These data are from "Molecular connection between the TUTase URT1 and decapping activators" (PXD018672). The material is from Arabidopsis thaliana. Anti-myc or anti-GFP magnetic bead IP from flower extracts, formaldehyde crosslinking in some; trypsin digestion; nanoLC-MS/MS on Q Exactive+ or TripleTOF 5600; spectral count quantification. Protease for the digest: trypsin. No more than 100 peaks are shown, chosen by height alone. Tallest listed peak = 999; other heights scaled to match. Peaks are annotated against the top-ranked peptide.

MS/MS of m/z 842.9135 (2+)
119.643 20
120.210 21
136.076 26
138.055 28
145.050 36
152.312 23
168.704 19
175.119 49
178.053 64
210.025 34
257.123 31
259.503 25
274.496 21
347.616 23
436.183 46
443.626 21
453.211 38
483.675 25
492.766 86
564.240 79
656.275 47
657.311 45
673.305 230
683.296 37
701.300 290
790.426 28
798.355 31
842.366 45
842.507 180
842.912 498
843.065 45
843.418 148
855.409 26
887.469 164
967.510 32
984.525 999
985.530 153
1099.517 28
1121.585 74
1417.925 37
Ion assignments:
136.076: Imm-Y
175.119: y1+
257.123: int(QQ)
436.183: b4+
492.766: y8++
564.240: b5+
673.305: a6+
683.296: b6-H2O+
701.300: b6+
790.426: y6+
798.355: b7+
842.912: precursor++
843.418: precursor++ isotope
887.469: y7+
984.525: y8+
985.530: y8+ isotope
1121.585: y9+
Peptide matches:
* SGYQQHPPPQYVQR (0.90)
Mods: none
Bonds covered: 6 of 13
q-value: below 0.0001
Residues whose order the peaks leave open: S1-Q4, P9-Q13